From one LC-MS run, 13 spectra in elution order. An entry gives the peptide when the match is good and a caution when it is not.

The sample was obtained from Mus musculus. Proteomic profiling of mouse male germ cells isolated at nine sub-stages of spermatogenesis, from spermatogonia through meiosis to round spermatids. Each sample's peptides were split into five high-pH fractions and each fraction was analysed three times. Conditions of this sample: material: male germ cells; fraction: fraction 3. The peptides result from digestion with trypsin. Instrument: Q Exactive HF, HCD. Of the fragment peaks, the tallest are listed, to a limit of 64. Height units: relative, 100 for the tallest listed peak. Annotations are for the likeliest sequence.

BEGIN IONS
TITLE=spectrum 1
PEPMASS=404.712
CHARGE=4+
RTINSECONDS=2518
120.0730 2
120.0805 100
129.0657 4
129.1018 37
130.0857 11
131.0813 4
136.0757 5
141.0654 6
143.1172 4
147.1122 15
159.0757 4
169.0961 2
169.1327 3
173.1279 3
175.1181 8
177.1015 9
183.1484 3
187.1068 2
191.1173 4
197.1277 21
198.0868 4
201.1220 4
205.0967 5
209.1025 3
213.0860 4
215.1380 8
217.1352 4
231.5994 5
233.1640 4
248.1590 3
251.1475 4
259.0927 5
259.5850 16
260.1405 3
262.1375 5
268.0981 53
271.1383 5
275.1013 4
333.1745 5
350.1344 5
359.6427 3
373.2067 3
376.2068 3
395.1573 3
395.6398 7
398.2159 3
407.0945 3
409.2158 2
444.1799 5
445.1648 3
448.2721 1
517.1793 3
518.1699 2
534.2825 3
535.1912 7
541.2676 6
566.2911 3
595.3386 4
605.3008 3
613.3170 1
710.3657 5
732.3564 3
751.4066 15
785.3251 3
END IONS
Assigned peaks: 147.1122 [y1], 262.1375 [y2], 333.1745 [y3], 541.2676 [y5], 271.1383 [y5^2+], 751.4066 [y7], 376.2068 [y7^2+], 534.2825 [y10^2+], 613.3170 [y12^2+], 409.2158 [y12^3+], 129.1018 [y1-H2O], 130.0857 [y1-NH3], 215.1380 [a2], 605.3008 [int(PIHAAD)], 120.0805 [immonium F]
Match: ELFGTGMKPIHAADK at M+1, very strong, 99%
Modified residues: none
Calculated mass: 1613.8236 Da
Intensity explained: 45%
Residues the ladder does not order: E1-F3, G4-T5, G6-K8, P9-I10, H11-A12

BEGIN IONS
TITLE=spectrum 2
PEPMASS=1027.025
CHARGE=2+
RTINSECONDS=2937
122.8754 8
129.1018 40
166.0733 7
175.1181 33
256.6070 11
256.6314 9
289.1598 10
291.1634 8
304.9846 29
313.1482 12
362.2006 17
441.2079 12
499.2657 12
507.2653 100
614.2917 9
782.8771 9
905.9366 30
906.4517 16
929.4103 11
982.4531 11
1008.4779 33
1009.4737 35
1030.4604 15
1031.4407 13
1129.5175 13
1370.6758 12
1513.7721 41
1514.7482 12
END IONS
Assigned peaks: 291.1634 [y3], 362.2006 [y4], 499.2657 [y5], 614.2917 [y6], 929.4103 [y8], 1030.4604 [y9], 1129.5175 [y10], 1370.6758 [y12], 905.9366 [y16^2+], 129.1018 [y1-H2O], 313.1482 [int(PTN)], 441.2079 [int(PTNQ)]
Match: KLPTNQLQVTWEDHASGK at M+1, very strong, 99%
Modified residues: none
Calculated mass: 2051.0436 Da
Intensity explained: 34%
Residues the ladder does not order: K1-L2, P3-Q6, L7-Q8, W11-E12, S16-K18

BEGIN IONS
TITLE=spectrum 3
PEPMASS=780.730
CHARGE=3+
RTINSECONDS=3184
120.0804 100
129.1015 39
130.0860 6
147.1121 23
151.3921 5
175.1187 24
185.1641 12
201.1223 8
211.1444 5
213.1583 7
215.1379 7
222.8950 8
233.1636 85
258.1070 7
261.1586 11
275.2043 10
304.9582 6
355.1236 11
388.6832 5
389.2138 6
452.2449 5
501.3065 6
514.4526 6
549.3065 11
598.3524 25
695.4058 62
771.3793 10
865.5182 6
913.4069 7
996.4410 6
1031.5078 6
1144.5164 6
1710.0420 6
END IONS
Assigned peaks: 147.1121 [y1], 275.2043 [y2], 501.3065 [y4], 598.3524 [y5], 695.4058 [y6], 865.5182 [y8], 261.1586 [b2], 389.2138 [b3], 129.1015 [y1-H2O], 130.0860 [y1-NH3], 233.1636 [a2], 211.1444 [int(LP)], 258.1070 [int(QE)], 452.2449 [int(PPEK)], 120.0804 [immonium F]
Match: FIQENVFSAANHN[Deamidated]GLPPPEKK at M+2, weak, 60% or FIQENVFSAAN[Deamidated]HNGLPPPEKK at M+2, very weak, 15% or FIQEN[Deamidated]VFSAANHNGLPPPEKK at M+2, very weak, 10%

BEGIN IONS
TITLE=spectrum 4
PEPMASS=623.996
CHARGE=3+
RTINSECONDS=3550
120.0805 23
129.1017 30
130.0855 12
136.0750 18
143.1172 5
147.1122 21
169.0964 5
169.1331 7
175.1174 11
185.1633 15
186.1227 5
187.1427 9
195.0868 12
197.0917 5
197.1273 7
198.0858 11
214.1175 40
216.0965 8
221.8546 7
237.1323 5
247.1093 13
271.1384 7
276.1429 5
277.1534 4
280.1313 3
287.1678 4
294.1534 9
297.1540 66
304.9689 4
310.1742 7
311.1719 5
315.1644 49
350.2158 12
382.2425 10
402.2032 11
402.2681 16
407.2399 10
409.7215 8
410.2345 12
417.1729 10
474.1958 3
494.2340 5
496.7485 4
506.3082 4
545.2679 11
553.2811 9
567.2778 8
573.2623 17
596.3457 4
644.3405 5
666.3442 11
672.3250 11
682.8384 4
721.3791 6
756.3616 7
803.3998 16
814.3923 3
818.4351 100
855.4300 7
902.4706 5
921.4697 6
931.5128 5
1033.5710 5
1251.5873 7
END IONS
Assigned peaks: 147.1122 [y1], 310.1742 [y2], 567.2778 [y4], 666.3442 [y5], 803.3998 [y6], 402.2032 [y6^2+], 902.4706 [y7], 1251.5873 [y10], 682.8384 [y11^2+], 553.2811 [y14^3+], 350.2158 [b3], 407.2399 [b4], 506.3082 [b5], 129.1017 [y1-H2O], 130.0855 [y1-NH3], 185.1633 [a2], 294.1534 [int(HGV)], 494.2340 [int(HVEQ)], 120.0805 [immonium F], 136.0750 [immonium Y]
Match: VIHGVIN[Deamidated]SFVHVEQYK, strong, 95%
Modified residues: deamidation on N7
Calculated mass: 1868.9785 Da
Intensity explained: 30%
Residues the ladder does not order: V1-I2, N7-F9, E13-Q14

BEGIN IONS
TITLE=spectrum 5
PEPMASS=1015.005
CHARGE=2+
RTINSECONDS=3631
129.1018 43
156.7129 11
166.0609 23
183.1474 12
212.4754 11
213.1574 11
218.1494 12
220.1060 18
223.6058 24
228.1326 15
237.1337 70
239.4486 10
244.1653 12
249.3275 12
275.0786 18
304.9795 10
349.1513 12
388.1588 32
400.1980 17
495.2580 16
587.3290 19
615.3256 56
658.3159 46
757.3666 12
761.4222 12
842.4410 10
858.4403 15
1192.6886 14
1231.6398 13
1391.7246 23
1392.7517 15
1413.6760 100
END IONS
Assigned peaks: 218.1494 [y2], 495.2580 [y4], 658.3159 [y5], 858.4403 [y7], 1413.6760 [y12], 615.3256 [b5], 129.1018 [y1-H2O], 587.3290 [a5], 349.1513 [int(YNA)]
Match: KC[Carbamidomethyl]NLVPTDEITVYYNAK at M+1, strong, 90%
Modified residues: carbamidomethylation on C2
Calculated mass: 2027.0034 Da
Intensity explained: 44%
Residues the ladder does not order: K1-V5, P6-I10, T11-V12, Y14-N15, A16-K17

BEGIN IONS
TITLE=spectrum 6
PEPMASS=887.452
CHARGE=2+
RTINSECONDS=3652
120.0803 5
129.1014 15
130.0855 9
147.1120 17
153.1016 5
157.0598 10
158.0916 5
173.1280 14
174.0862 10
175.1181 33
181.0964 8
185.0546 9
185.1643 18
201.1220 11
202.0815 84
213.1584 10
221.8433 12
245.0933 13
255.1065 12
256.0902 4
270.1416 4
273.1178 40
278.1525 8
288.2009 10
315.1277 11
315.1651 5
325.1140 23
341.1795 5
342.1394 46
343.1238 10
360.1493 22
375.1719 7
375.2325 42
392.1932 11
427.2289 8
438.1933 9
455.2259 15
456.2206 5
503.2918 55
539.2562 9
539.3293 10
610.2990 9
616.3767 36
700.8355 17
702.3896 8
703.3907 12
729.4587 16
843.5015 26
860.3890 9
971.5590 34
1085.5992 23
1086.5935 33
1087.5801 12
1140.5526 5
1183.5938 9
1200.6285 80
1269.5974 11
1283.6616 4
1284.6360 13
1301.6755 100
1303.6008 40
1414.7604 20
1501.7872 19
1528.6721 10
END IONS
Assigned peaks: 175.1181 [y1], 288.2009 [y2], 375.2325 [y3], 503.2918 [y4], 616.3767 [y5], 729.4587 [y6], 843.5015 [y7], 971.5590 [y8], 1085.5992 [y9], 1200.6285 [y10], 1301.6755 [y11], 1414.7604 [y12], 1501.7872 [y13], 202.0815 [b2], 273.1178 [b3], 360.1493 [b4], 158.0916 [y1-NH3], 1183.5938 [y10-NH3], 1283.6616 [y11-H2O], 185.0546 [b2-NH3], 255.1065 [b3-H2O], 256.0902 [b3-NH3], 342.1394 [b4-H2O], 343.1238 [b4-NH3], 455.2259 [b5-H2O], 174.0862 [a2], 173.1280 [int(SL-CO)], 201.1220 [int(SL)]
Match: SNASLTN[Deamidated]NQNLIQSLR, weak, 50% or SNASLTNN[Deamidated]QNLIQSLR, weak, 50%

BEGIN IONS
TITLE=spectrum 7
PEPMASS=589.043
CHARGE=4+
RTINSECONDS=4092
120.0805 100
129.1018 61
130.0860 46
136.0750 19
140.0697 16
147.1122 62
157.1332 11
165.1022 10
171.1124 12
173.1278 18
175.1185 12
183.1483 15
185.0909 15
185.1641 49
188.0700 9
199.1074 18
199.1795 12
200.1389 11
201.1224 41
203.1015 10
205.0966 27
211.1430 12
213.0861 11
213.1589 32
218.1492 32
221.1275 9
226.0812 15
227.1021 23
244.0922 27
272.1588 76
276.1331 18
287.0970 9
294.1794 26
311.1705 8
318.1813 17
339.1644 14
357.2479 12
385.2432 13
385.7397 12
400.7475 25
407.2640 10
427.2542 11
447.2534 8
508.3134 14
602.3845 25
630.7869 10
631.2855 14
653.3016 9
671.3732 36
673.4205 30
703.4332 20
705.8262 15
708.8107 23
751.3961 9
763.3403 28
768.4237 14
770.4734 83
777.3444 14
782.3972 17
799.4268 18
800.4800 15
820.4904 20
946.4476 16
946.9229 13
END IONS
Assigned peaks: 147.1122 [y1], 218.1492 [y2], 602.3845 [y6], 703.4332 [y7], 800.4800 [y8], 400.7475 [y8^2+], 287.0970 [b3], 708.8107 [b12^2+], 777.3444 [b13^2+], 129.1018 [y1-H2O], 130.0860 [y1-NH3], 200.1389 [y2-H2O], 201.1224 [y2-NH3], 946.9229 [b17-NH3^2+], 272.1588 [int(ASL)], 385.2432 [int(ASLI)]
Match: DGNVLLHEMQIQHPTASLIAK with a calcium ion in place of two protons (+37.947 Da); the site is not settled, very weak, 30% or DGNVLLHEMQIQHPTASIIAK, carrying a calcium ion in place of two protons (+37.947 Da) at an undetermined site, very weak, 10%

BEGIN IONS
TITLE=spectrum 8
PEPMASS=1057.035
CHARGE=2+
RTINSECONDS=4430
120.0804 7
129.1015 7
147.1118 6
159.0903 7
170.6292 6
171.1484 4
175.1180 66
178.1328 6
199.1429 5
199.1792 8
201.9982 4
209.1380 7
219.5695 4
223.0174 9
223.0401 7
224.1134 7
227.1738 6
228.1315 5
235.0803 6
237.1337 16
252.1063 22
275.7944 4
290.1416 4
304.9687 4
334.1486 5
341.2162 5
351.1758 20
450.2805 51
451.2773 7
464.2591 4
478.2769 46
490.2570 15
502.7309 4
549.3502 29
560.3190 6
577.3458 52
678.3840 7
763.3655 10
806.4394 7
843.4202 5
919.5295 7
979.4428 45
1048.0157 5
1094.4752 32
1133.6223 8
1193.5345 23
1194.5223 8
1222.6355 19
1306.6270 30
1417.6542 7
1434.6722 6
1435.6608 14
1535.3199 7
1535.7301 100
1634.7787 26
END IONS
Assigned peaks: 175.1180 [y1], 290.1416 [y2], 490.2570 [y4], 763.3655 [y6], 979.4428 [y8], 1094.4752 [y9], 1193.5345 [y10], 1306.6270 [y11], 1434.6722 [y12], 1535.7301 [y13], 1634.7787 [y14], 227.1738 [b2], 341.2162 [b3], 478.2769 [b4], 577.3458 [b5], 678.3840 [b6], 806.4394 [b7], 919.5295 [b8], 1133.6223 [b10], 1417.6542 [y12-NH3], 560.3190 [b5-NH3], 199.1792 [a2], 450.2805 [a4], 549.3502 [a5], 1048.0157 [parent-NH3^2+], 209.1380 [int(HV-CO)], 224.1134 [int(NH-CO)], 228.1315 [int(LN)], 237.1337 [int(HV)], 252.1063 [int(NH)], 351.1758 [int(NHV)], 464.2591 [int(LNHV)], 159.0903 [immonium W]
Match: LLNHVTQLVDSESWSLDR at M+1, very strong, 99%
Modified residues: none
Calculated mass: 2111.0647 Da
Intensity explained: 82%
Residues the ladder does not order: S11-E12, S13-W14, S15-L16

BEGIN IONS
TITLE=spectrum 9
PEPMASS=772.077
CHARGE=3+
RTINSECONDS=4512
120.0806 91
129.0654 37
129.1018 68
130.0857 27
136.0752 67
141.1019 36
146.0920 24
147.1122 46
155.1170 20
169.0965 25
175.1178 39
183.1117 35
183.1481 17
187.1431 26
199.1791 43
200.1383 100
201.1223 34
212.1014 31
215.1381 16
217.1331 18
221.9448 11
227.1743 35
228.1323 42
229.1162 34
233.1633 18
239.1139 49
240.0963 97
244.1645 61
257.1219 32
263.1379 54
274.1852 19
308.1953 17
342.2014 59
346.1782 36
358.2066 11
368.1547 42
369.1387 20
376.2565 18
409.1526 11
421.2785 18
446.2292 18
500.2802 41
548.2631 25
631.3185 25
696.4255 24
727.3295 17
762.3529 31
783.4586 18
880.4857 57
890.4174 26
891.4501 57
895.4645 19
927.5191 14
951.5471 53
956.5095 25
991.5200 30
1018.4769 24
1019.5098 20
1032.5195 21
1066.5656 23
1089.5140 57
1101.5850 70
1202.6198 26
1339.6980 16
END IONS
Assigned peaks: 147.1122 [y1], 548.2631 [y5], 891.4501 [y8], 446.2292 [y8^2+], 1101.5850 [y10], 1202.6198 [y11], 1339.6980 [y12], 880.4857 [y16^2+], 257.1219 [b2], 991.5200 [b18^2+], 129.1018 [y1-H2O], 130.0857 [y1-NH3], 200.1383 [y2-H2O], 201.1223 [y2-NH3], 239.1139 [b2-H2O], 240.0963 [b2-NH3], 368.1547 [b3-H2O], 369.1387 [b3-NH3], 956.5095 [b9-H2O], 308.1953 [int(PPL)], 421.2785 [int(PPLL)], 120.0806 [immonium F]
Match: QQEPAPPLLHTPLPFVSENAK at M+1, strong, 90%
Modified residues: none
Calculated mass: 2312.2165 Da
Intensity explained: 43%
Residues the ladder does not order: E3-A5, P6-L9, P12-L13, P14-V16, S17-E18, N19-A20

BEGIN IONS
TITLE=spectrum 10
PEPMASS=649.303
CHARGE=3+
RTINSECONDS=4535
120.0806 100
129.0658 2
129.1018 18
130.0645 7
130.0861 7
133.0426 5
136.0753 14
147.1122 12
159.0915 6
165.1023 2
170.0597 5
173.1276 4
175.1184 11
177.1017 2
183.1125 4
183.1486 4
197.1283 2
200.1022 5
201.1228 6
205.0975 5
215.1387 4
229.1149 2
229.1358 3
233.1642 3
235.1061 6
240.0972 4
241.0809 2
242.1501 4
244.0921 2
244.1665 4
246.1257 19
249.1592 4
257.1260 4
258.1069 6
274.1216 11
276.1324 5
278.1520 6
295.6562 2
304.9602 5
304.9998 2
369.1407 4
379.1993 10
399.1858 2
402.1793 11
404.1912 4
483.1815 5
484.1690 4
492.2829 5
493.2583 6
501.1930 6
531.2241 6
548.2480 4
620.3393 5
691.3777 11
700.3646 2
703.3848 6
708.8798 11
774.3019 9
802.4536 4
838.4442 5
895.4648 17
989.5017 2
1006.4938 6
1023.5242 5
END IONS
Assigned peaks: 147.1122 [y1], 278.1520 [y2], 379.1993 [y3], 492.2829 [y4], 620.3393 [y5], 691.3777 [y6], 838.4442 [y7], 895.4648 [y8], 1023.5242 [y9], 274.1216 [b2], 402.1793 [b3], 531.2241 [b4], 774.3019 [b6], 129.1018 [y1-H2O], 130.0861 [y1-NH3], 1006.4938 [y9-NH3], 133.0426 [a1], 246.1257 [a2], 177.1017 [int(GF-CO)], 197.1283 [int(LT-H2O)], 200.1022 [int(AQ)], 205.0975 [int(GF)], 215.1387 [int(LT)], 240.0972 [int(QE-H2O)], 242.1501 [int(IQ)], 244.0921 [int(QD)], 258.1069 [int(QE)], 276.1324 [int(FQ)], 404.1912 [int(QGFA)], 501.1930 [int(QEQD)], 120.0806 [immonium F]
Match: C[Carbamidomethyl]IQEQDFQGFAQLTMK at M+2, very strong, 99%
Modified residues: carbamidomethylation on C1
Calculated mass: 1942.8917 Da
Intensity explained: 68%
Residues the ladder does not order: C1-I2, Q5-D6

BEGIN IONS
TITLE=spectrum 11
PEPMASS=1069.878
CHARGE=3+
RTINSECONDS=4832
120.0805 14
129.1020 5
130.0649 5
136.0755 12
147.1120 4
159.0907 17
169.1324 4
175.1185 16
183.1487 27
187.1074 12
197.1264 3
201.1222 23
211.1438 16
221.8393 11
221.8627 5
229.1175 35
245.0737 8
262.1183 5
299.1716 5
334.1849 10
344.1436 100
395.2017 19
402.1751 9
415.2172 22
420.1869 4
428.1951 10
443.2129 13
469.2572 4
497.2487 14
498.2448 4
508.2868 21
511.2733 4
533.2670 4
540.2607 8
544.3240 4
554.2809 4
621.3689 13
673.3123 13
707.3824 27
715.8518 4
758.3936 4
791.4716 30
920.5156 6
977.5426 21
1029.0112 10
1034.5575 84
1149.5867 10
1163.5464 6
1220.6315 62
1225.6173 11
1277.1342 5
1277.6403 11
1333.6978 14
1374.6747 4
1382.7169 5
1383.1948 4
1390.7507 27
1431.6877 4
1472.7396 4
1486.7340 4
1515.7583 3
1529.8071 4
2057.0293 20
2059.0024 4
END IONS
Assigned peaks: 175.1185 [y1], 395.2017 [y3], 508.2868 [y4], 621.3689 [y5], 791.4716 [y7], 920.5156 [y8], 977.5426 [y9], 1034.5575 [y10], 1220.6315 [y11], 1390.7507 [y13], 2057.0293 [y19], 1029.0112 [y19^2+], 1277.1342 [y23^2+], 1333.6978 [y24^2+], 229.1175 [b2], 344.1436 [b3], 443.2129 [b4], 540.2607 [b5], 1149.5867 [b10], 1472.7396 [b13], 201.1222 [a2], 415.2172 [a4], 169.1324 [int(VP-CO)], 183.1487 [int(PI-CO)], 197.1264 [int(VP)], 211.1438 [int(PI)], 245.0737 [int(ED)], 299.1716 [int(QGL)], 334.1849 [int(PVH)], 497.2487 [int(PVHY)], 544.3240 [int(PIPVH)], 707.3824 [int(PIPVHY)], 136.0755 [immonium Y], 159.0907 [immonium W], 1277.6403 [y23^2+ 13C]
Match: VEDVPIPVHYPPESQQGLWGGEGLILGYR at M+2, very strong, 99%
Modified residues: none
Calculated mass: 3204.6244 Da
Intensity explained: 81%
Residues the ladder does not order: V1-E2, P7-Y10, P11-E13, S14-Q16, G17-L18, G23-L24, G27-Y28

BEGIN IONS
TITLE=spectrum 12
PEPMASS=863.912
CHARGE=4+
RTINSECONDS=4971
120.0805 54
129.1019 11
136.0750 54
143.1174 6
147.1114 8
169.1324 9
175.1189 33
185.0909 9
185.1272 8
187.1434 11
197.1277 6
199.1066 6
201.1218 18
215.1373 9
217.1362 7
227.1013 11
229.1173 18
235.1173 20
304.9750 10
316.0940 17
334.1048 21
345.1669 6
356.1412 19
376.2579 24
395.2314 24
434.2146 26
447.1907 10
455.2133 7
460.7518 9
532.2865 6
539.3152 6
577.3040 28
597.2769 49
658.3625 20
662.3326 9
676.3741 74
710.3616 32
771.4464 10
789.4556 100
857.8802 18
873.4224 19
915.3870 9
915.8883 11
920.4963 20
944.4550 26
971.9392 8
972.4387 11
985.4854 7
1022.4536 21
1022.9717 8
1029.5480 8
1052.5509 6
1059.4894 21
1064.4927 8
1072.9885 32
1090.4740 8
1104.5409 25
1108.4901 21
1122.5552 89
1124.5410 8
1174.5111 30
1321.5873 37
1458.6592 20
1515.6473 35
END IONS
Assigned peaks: 175.1189 [y1], 434.2146 [y3], 597.2769 [y4], 710.3616 [y5], 873.4224 [y6], 944.4550 [y7], 1059.4894 [y8], 1174.5111 [y9], 1321.5873 [y10], 1515.6473 [y12], 857.8802 [y14^2+], 915.3870 [y15^2+], 971.9392 [y16^2+], 1022.4536 [y17^2+], 1072.9885 [y18^2+], 1108.4901 [y19^2+], 235.1173 [b2], 577.3040 [b5], 676.3741 [b6], 789.4556 [b7], 395.2314 [b7^2+], 920.4963 [b8], 460.7518 [b8^2+], 1122.5552 [b10], 345.1669 [b3-H2O], 447.1907 [b4-NH3], 658.3625 [b6-H2O], 771.4464 [b7-H2O], 1104.5409 [b10-H2O], 185.1272 [int(LA)], 187.1434 [int(TI-CO)], 197.1277 [int(TI-H2O)], 201.1218 [int(DL-CO)], 215.1373 [int(TI)], 229.1173 [int(DL)], 316.0940 [int(MSD-H2O)], 334.1048 [int(MSD)], 539.3152 [int(PQTIV)], 120.0805 [immonium F], 136.0750 [immonium Y], 915.8883 [y15^2+ 13C], 972.4387 [y16^2+ 13C]
Match: HPQTIVLMSDLATTLDAQGHFDDAYIYMQR at M+2, very strong, 99%
Modified residues: none
Calculated mass: 3449.6384 Da
Intensity explained: 84%
Residues the ladder does not order: H1-P2, Q3-I5, S9-D10, A17-Q18, G19-H20, M28-Q29

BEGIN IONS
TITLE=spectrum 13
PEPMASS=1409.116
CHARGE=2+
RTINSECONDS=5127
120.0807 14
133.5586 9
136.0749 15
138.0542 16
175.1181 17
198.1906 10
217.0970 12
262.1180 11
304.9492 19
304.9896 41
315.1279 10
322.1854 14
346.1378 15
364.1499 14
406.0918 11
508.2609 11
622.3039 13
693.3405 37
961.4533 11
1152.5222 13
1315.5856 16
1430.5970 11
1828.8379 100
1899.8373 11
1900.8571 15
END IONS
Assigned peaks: 175.1181 [y1], 322.1854 [y2], 508.2609 [y3], 622.3039 [y4], 693.3405 [y5], 1152.5222 [y9], 1315.5856 [y10], 1430.5970 [y11], 1828.8379 [y15], 1899.8373 [y16], 364.1499 [b3], 217.0970 [b2-H2O], 346.1378 [b3-H2O], 262.1180 [int(FN)], 315.1279 [int(NEA)], 120.0807 [immonium F], 136.0749 [immonium Y]
Match: FSEYFNEAPSTLDYMVNDANWFR at M+1, very strong, 98%
Modified residues: none
Calculated mass: 2815.2224 Da
Intensity explained: 72%
Residues the ladder does not order: F1-E3, Y4-E7, P9-L12, M15-D18